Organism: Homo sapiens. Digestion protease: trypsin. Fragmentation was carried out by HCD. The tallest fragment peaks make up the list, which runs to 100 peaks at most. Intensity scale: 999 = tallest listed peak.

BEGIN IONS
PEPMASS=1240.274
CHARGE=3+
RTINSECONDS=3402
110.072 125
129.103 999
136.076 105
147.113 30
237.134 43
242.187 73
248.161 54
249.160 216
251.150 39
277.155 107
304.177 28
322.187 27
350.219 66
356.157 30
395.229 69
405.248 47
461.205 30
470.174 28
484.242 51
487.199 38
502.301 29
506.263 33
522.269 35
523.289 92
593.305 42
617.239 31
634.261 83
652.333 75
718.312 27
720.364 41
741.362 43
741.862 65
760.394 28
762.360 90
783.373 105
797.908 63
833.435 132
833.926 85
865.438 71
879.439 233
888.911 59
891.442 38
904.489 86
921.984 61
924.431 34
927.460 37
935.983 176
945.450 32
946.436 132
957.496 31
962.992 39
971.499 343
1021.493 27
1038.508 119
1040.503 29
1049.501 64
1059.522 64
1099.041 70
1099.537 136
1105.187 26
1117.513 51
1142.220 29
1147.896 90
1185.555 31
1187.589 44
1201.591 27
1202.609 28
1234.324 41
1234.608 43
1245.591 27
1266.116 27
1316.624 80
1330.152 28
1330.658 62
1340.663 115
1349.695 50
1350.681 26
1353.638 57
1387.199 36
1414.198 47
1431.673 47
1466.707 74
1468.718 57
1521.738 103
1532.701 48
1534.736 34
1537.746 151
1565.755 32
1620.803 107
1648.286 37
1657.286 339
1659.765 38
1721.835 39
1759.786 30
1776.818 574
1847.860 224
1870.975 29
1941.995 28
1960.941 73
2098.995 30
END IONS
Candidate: YLKPSGNMFPTIGDVHLAPFTDEQLYMEQFTK via the M+1 peak (90%)
Modifications: none; Chemical formula: C171H253N39O50S2; Monoisotopic mass: 3716.7895 Da; Backbone bonds with an ion: 23 of 31; Source protein: Histone-arginine methyltransferase CARM1 (CARM1, Q86X55); Protein positions: 278-309; Order not shown by the fragments: Y1-L2, S5-N7, P10-I12, G13-D14, P19-F20, T21-D22
Matched peaks: 110.072 (Imm-H); 129.103 (y1-H2O); 136.076 (Imm-Y); 147.113 (y1); 237.134 (int(VH)); 242.187 (int(LK)); 248.161 (y2); 249.160 (a2); 251.150 (int(HL)); 277.155 (b2); 322.187 (int(HLA)); 350.219 (int(VHL)); 356.157 (int(PSGN)); 395.229 (y3); 405.248 (b3); 461.205 (int(PFTD)); 484.242 (int(PTIGD)); 487.199 (int(PSGNM)); 502.301 (b4); 506.263 (y4-NH3); 523.289 (y4); 652.333 (y5); 760.394 (b7); 783.373 (y6); 879.439 (b16(2+)); 888.911 (y14(2+)); 891.442 (b8); 924.431 (y15(2+)); 927.460 (b17-NH3(2+)); 935.983 (b17(2+)); 946.436 (y7); 962.992 (b18-NH3(2+)); 971.499 (b18(2+)); 1021.493 (b9-NH3); 1038.508 (b9); 1040.503 (y17-H2O(2+)); 1049.501 (y17(2+)); 1059.522 (y8); 1099.041 (y18(2+)); 1099.537 (y18(2+)+i); 1105.187 (y29(3+)); 1147.896 (y30(3+)); 1187.589 (y9); 1201.591 (b22(2+)); 1266.116 (b23(2+)); 1316.624 (y10); 1330.152 (b24(2+)); 1330.658 (b24(2+)+i); 1340.663 (y23(2+)); 1349.695 (b12); 1414.198 (y24(2+)); 1521.738 (b14); 1532.701 (y12); 1620.803 (b15); 1648.286 (y29-H2O(2+)); 1657.286 (y29(2+)); 1759.786 (y14-NH3); 1776.818 (y14); 1847.860 (y15); 1870.975 (b17); 1941.995 (b18); 1960.941 (y16)